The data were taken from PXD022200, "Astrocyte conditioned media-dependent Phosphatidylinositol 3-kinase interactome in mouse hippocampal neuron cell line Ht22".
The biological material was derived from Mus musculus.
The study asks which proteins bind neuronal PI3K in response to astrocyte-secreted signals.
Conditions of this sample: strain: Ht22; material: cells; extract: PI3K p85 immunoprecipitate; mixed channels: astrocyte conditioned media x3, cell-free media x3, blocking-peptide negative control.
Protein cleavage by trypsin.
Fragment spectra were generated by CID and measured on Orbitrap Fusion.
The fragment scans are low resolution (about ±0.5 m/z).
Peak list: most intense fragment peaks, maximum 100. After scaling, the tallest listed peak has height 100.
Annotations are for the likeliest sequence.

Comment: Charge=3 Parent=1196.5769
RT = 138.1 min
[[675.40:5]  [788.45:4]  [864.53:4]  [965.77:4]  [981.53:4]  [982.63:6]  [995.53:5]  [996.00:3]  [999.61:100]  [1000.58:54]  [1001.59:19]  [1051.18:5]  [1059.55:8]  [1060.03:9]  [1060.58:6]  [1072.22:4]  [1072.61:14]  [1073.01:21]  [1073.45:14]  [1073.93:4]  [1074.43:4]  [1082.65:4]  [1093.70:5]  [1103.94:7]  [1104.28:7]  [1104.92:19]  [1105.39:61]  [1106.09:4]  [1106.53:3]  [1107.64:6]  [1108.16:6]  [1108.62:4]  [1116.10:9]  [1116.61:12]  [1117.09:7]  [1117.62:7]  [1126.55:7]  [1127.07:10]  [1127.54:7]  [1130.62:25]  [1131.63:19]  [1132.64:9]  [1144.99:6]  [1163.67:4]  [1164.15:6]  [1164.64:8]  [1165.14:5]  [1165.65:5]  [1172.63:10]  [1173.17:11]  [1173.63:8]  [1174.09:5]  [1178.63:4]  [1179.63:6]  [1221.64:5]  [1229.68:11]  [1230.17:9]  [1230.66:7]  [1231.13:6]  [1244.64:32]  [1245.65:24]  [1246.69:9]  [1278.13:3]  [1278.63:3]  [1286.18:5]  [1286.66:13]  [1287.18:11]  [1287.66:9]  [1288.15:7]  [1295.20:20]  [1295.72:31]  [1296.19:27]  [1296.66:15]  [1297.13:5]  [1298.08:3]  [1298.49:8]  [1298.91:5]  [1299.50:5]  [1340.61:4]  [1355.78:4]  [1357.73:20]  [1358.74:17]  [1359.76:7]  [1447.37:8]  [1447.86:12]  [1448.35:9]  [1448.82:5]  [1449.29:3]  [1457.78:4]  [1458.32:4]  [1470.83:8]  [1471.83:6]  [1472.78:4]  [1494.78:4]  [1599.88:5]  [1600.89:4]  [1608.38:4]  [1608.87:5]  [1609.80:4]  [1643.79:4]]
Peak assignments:
675.40 y5
788.45 y6
981.53 y8-H2O
999.61 y8
1000.58 y8 iso1
1059.55 b15++
1116.10 b16++
1130.62 y9
1131.63 y9 iso1
1172.63 b17++
1229.68 b18++
1244.64 y10
1245.65 y10 iso1
1295.20 b19++
1357.73 y11
1358.74 y11 iso1
1470.83 y12
1471.83 y12 iso1
1599.88 y13
1600.89 y13 iso1
Assignment: ADNNFNK(+304.21)EQQNAFYEILNMPNLNEEQR - 0.90
Formula: C147[13C]7H235N44[15N]O52S
Theoretical neutral mass: 3586.7054 Da
Precursor mass error: +1.0 ppm
Explained intensity: 37%
Bond coverage: 8 of 26
From protein: Immunoglobulin G-binding protein A (spa, P38507)
Organism: Staphylococcus aureus
Measured neutral mass: 3586.709 Da